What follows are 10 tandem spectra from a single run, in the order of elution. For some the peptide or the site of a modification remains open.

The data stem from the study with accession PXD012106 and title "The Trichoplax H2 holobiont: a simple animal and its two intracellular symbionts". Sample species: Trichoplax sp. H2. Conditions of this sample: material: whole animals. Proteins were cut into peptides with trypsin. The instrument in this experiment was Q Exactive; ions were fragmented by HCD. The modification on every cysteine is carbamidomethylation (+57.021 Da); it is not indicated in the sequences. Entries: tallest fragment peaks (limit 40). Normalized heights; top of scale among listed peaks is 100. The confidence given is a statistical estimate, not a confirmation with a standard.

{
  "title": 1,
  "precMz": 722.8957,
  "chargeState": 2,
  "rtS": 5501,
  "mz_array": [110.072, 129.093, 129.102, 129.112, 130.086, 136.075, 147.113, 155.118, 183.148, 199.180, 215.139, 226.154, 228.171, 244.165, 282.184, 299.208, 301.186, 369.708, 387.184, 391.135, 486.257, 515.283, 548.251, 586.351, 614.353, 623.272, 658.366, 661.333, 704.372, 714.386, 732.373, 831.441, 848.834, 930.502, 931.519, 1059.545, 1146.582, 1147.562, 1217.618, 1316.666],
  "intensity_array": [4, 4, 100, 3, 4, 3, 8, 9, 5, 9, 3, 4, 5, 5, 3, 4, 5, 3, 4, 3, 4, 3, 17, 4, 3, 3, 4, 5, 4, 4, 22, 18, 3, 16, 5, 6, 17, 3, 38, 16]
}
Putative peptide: KVASEVVAISCGPK
ID confidence: 0.99
Alternative assignments: n/a
Mass error: +0.9 ppm
Labelled peaks: 129.10 -> y1-H2O | 130.09 -> y1-NH3 | 147.11 -> y1 | 226.15 -> y2-H2O | 228.17 -> b2 | 244.17 -> y2 | 282.18 -> b3-NH3 | 299.21 -> b3 | 301.19 -> y3 | 387.18 -> internal VASE | 515.28 -> b5 | 548.25 -> y5 | 614.35 -> b6 | 661.33 -> y6 | 714.39 -> parent-NH3++ | 732.37 -> y7 | 831.44 -> y8 | 930.50 -> y9 | 1059.55 -> y10 | 1146.58 -> y11 | 1217.62 -> y12

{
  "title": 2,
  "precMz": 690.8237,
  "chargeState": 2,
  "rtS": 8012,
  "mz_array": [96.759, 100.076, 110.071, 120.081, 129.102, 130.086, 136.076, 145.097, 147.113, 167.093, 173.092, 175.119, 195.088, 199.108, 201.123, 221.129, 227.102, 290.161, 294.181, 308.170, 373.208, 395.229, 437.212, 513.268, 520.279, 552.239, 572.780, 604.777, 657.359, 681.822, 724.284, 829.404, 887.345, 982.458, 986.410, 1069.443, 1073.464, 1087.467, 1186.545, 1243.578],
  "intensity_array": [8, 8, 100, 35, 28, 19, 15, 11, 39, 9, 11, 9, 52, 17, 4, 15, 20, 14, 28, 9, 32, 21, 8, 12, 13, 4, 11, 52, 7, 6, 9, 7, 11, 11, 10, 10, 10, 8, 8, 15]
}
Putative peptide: HGLEDGDYVTFK
ID confidence: 0.99
Alternative assignments: n/a
Mass error: -2.1 ppm
Labelled peaks: 110.07 -> imm H | 120.08 -> imm F | 129.10 -> y1-H2O | 130.09 -> y1-NH3 | 136.08 -> imm Y | 147.11 -> y1 | 167.09 -> a2 | 195.09 -> b2 | 201.12 -> internal VT | 290.16 -> b3-H2O | 294.18 -> y2 | 308.17 -> b3 | 395.23 -> y3 | 437.21 -> b4 | 552.24 -> b5 | 657.36 -> y5 | 681.82 -> parent-H2O++ | 724.28 -> b7 | 829.40 -> y7 | 887.35 -> b8 | 986.41 -> b9 | 1069.44 -> b10-H2O | 1073.46 -> y9 | 1087.47 -> b10 | 1186.55 -> y10 | 1243.58 -> y11

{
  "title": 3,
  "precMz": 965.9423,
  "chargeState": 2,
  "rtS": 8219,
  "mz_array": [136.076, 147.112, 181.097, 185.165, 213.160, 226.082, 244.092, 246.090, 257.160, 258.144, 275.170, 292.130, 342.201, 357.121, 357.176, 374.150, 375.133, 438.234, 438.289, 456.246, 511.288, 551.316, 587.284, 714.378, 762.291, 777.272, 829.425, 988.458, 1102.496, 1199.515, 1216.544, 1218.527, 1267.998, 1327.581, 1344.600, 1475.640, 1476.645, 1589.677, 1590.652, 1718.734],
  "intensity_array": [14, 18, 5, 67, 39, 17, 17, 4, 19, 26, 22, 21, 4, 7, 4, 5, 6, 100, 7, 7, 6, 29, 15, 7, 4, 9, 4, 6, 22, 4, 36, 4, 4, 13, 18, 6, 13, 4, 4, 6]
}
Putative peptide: VIENMQNNCNYIYQK
ID confidence: 0.99
Alternative assignments: n/a
Mass error: -0.7 ppm
Labelled peaks: 136.08 -> imm Y | 147.11 -> y1 | 185.17 -> a2 | 213.16 -> b2 | 226.08 -> internal EN-H2O | 244.09 -> internal EN | 246.09 -> internal NM | 257.16 -> y2-H2O | 258.14 -> y2-NH3 | 275.17 -> y2 | 292.13 -> internal YQ | 342.20 -> b3 | 357.12 -> internal ENM-H2O | 357.18 -> internal IEN | 374.15 -> internal NMQ | 375.13 -> internal ENM | 438.23 -> y3 | 456.25 -> b4 | 551.32 -> y4 | 587.28 -> b5 | 714.38 -> y5 | 988.46 -> y7 | 1102.50 -> y8 | 1216.54 -> y9 | 1327.58 -> y10-NH3 | 1344.60 -> y10 | 1475.64 -> y11 | 1589.68 -> y12 | 1718.73 -> y13

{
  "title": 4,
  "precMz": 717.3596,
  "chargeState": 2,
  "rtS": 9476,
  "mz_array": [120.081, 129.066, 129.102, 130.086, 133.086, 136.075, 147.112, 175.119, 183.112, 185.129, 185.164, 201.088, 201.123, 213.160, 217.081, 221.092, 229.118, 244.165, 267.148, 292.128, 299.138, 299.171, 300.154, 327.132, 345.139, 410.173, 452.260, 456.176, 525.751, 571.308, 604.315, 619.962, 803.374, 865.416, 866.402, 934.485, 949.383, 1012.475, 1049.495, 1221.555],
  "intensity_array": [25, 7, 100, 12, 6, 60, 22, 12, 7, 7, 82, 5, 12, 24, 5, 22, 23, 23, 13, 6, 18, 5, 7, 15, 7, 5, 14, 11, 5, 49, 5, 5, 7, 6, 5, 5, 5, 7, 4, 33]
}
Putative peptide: IVGDDSYIPTEPK
ID confidence: 0.99
Alternative assignments: n/a
Mass error: -2.7 ppm
Labelled peaks: 129.10 -> y1-H2O | 130.09 -> y1-NH3 | 136.08 -> imm Y | 147.11 -> y1 | 185.16 -> a2 | 213.16 -> b2 | 244.17 -> y2 | 571.31 -> y5 | 934.49 -> y8 | 1221.56 -> y11

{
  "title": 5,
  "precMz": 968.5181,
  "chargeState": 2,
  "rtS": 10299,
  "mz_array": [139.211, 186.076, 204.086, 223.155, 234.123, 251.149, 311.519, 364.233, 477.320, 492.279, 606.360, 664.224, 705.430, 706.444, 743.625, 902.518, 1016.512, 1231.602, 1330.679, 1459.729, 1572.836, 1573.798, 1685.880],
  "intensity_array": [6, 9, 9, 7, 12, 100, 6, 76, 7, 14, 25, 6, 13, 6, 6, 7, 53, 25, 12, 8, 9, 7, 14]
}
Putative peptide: LHIIEVGSAPQGNQPFTK
ID confidence: 0.90
Alternative assignments: n/a
Mass error: +0.1 ppm
Labelled peaks: 223.16 -> a2 | 251.15 -> b2 | 364.23 -> b3 | 477.32 -> b4 | 492.28 -> y4 | 606.36 -> b5 | 705.43 -> b6 | 1016.51 -> y9 | 1231.60 -> y12 | 1330.68 -> y13 | 1459.73 -> y14 | 1685.88 -> y16

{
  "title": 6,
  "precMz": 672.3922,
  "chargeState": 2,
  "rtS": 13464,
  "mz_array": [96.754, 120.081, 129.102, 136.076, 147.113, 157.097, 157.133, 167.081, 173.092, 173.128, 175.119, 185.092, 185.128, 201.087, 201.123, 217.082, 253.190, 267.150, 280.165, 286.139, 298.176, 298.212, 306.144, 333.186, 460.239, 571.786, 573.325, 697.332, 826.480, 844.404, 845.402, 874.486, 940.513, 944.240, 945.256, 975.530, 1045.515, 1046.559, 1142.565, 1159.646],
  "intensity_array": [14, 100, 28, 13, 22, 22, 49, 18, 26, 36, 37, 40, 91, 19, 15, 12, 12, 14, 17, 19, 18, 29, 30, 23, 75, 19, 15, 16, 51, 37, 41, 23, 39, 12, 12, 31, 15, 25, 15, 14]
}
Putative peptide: IALATTSLLPTDK
ID confidence: 0.99
Alternative assignments: n/a
Mass error: -0.7 ppm
Labelled peaks: 129.10 -> y1-H2O | 147.11 -> y1 | 157.13 -> a2 | 185.13 -> b2 | 298.21 -> b3 | 460.24 -> y4 | 573.33 -> y5 | 874.49 -> y8 | 975.53 -> y9 | 1046.56 -> y10 | 1159.65 -> y11

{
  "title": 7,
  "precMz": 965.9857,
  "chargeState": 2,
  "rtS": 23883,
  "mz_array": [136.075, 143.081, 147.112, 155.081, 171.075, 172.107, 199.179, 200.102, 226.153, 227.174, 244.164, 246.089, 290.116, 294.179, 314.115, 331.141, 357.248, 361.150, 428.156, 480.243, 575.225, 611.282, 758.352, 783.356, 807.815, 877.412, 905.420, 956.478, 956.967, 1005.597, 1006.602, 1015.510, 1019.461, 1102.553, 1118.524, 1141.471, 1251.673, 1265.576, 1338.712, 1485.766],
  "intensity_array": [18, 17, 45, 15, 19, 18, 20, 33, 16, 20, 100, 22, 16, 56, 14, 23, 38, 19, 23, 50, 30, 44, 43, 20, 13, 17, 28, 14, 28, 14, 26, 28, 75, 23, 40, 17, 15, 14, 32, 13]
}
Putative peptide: ASDDVVELGEHLITNYR
ID confidence: 0.60
Alternative assignments: n/a
Labelled peaks: 136.08 -> imm Y | 956.97 -> parent-H2O++ | 1102.55 -> y9 | 1265.58 -> b12
Apparently also in the isolation window: STAGDTHLGGEDFDNNM(+15.99)VNFFMGEFK/3 at m/z 966.07, with 147.11 -> y1 | 294.18 -> y2 | 480.24 -> y4 | 611.28 -> y5 | 758.35 -> y6 | 905.42 -> y7 | 1019.46 -> y8 | 1141.47 -> b12

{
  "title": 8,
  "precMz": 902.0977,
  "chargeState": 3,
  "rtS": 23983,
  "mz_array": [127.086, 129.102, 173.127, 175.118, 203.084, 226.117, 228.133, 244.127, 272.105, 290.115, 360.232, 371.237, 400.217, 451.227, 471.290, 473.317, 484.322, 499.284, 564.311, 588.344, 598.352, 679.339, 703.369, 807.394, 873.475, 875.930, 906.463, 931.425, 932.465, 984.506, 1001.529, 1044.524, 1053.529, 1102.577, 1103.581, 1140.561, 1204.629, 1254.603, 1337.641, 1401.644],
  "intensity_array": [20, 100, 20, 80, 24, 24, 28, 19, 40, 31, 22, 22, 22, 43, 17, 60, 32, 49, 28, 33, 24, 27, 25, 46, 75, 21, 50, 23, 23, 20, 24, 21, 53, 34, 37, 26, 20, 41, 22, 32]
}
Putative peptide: FPTGTDDELAKELQDLCGDDIPVR
ID confidence: 0.60
Alternative assignments: n/a
Labelled peaks: 175.12 -> y1 | 371.24 -> y3 | 484.32 -> y4 | 931.43 -> y8
Apparently also in the isolation window: AMSIM(+15.99)NSFVQDIFER/2 at m/z 902.43, with 203.08 -> b2 | 290.12 -> b3 | 451.23 -> y3 | 564.31 -> y4 | 679.34 -> y5 | 807.39 -> y6 | 906.46 -> y7 | 1053.53 -> y8 | 1140.56 -> y9 | 1254.60 -> y10 | 1401.64 -> y11

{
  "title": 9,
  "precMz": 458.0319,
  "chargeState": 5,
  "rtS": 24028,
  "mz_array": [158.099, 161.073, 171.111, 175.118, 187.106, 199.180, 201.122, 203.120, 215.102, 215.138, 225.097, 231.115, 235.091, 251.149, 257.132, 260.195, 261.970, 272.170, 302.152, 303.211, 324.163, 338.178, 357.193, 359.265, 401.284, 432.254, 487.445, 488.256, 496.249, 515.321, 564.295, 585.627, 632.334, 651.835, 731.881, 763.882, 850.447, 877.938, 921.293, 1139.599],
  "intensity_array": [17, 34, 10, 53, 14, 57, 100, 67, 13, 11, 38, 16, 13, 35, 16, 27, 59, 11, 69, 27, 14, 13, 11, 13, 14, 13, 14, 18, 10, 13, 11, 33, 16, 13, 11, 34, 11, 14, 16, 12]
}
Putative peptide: LGMMVDISHVHTDTM(+15.99)KDVLK
ID confidence: 0.90
Alternative assignments: n/a
Mass error: +0.6 ppm
Labelled peaks: 171.11 -> b2 | 260.20 -> y2 | 302.15 -> b3 | 324.16 -> internal SHV | 338.18 -> internal ISH | 359.27 -> y3 | 585.63 -> y15+++ | 651.84 -> y11++ | 731.88 -> y13-CH4SO++ | 763.88 -> y13++ | 877.94 -> y15++ | 1139.60 -> y10-CH4SO

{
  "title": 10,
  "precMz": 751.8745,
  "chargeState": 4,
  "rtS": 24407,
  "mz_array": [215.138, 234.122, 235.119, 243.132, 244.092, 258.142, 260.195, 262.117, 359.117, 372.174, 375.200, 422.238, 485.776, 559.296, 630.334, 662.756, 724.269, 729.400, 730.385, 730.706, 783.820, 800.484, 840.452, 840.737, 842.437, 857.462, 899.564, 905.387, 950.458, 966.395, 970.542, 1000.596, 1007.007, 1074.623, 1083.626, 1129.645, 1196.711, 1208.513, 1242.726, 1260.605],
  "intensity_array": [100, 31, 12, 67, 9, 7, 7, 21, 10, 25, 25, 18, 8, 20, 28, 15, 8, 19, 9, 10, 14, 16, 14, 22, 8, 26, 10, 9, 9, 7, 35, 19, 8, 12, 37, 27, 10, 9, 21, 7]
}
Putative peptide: LEEIPHDQMDLEDNEILIQVAHFQK
ID confidence: 0.99
Alternative assignments: n/a
Mass error: +1.4 ppm
Labelled peaks: 215.14 -> a2 | 235.12 -> internal PH | 243.13 -> b2 | 244.09 -> internal DQ | 258.14 -> y2-NH3 | 359.12 -> internal EDN | 372.17 -> b3 | 422.24 -> y3 | 485.78 -> y8++ | 559.30 -> y4 | 630.33 -> y5 | 724.27 -> internal PHDQMD | 729.40 -> y6 | 840.74 -> y21+++ | 842.44 -> y14++ | 857.46 -> y7 | 970.54 -> y8 | 1083.63 -> y9 | 1196.71 -> y10 | 1208.51 -> b10 | 1260.61 -> y21++